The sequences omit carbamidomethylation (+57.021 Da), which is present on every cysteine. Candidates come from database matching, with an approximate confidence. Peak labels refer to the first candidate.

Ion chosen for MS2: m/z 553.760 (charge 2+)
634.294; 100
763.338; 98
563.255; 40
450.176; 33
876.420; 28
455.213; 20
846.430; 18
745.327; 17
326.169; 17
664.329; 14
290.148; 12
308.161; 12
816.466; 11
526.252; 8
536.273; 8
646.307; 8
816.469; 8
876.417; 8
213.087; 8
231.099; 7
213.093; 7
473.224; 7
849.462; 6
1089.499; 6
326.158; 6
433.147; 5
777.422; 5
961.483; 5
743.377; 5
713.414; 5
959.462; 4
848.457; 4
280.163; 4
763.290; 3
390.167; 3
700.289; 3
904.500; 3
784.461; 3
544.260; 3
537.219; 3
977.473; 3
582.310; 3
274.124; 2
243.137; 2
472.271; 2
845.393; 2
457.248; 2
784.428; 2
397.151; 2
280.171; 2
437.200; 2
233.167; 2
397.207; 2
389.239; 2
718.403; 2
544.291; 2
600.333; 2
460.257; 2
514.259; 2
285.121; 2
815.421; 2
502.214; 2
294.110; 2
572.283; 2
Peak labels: b2-H2O at 213.087 | b2 at 231.099 | internal LC at 274.124 | y2 at 290.148 | b3-H2O at 326.169 | y3-NH3 at 433.147 | y3 at 450.176 | b4-H2O at 455.213 | b4 at 473.224 | b5-H2O at 526.252 | b5 at 544.260 | y4 at 563.255 | y5 at 634.294 | y6-H2O at 745.327 | y6 at 763.338 | y7 at 876.420 | y8-H2O at 959.462 | y8 at 977.473
Leading candidate: ETIEALCDR (secure, 99%)
Modifications: only the fixed ones | Chemical formula: C44H75N13O18S | Intensity explained: 67% | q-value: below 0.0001 | Observed mass: 1105.505 Da

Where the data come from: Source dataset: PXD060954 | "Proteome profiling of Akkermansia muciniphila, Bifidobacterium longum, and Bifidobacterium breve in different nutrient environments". The sample material stems from Akkermansia muciniphila ATCC BAA-835. Sample details: strain: ATCC BAA-835; treatment: monoculture; medium: BHI base medium; material: cell pellet; time: 24 h. Protease used: trypsin. Mass spectrometer used: timsTOF Pro.